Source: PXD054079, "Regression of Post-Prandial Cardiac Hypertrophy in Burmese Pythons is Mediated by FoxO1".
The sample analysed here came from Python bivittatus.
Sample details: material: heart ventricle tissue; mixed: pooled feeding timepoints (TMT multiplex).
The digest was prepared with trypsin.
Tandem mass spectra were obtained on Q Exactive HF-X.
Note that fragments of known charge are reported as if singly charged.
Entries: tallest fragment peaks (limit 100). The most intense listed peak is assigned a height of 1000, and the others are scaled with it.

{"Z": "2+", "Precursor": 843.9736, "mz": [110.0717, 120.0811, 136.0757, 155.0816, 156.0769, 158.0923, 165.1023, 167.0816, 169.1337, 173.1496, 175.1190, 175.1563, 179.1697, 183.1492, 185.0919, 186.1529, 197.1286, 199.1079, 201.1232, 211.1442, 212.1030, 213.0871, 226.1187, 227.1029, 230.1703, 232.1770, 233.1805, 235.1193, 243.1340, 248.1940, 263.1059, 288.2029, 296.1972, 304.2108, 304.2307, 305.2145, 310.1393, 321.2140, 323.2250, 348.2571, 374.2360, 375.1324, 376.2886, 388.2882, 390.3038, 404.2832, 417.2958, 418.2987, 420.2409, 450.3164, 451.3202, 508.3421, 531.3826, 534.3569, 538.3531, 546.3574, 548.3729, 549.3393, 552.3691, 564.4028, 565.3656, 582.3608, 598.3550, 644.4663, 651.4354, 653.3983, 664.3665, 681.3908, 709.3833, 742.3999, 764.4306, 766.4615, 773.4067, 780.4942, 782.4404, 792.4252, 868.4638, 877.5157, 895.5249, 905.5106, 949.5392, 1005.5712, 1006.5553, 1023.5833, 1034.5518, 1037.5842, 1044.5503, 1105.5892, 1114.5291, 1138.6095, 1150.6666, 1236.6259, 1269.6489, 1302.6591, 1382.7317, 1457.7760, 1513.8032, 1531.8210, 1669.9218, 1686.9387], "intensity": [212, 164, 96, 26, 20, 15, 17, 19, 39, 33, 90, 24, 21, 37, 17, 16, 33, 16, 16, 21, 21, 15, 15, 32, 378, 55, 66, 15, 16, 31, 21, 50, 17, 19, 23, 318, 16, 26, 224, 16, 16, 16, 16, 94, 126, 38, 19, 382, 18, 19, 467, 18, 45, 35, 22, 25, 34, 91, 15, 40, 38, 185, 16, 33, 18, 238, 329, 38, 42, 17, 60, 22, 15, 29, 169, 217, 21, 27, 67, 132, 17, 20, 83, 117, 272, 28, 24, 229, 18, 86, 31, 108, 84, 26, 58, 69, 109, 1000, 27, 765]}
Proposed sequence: [TMTpro]-LMDQLEAMK[TMTpro]
Confidence: secure
Chemical formula: C61[13C]14H129N13[15N]4O21S2
Theoretical neutral mass: 1685.9341 Da
Error: -0.9 ppm
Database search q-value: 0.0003
Protein match: Vacuolar protein sorting-associated protein VTA1 homolog (VTA1, A0A9F2WKT3)
Organism: Python bivittatus
Precursor neutral mass: 1685.933 Da
Peak annotations:
305.2145 intact tag
375.1324 internal MDQ
390.3038 a(1)
418.2987 b(1)
451.3202 y(1)
549.3393 b(2)
582.3608 y(2)
653.3983 y(3)
664.3665 b(3)
764.4306 y(4)-H2O
782.4404 y(4)
792.4252 b(4)
877.5157 y(5)-H2O
895.5249 y(5)
905.5106 b(5)
1005.5712 y(6)-H2O
1006.5553 y(6)-NH3
1023.5833 y(6)
1034.5518 b(6)
1105.5892 b(7)
1138.6095 y(7)
1236.6259 b(8)
1269.6489 y(8)
1686.9387 prec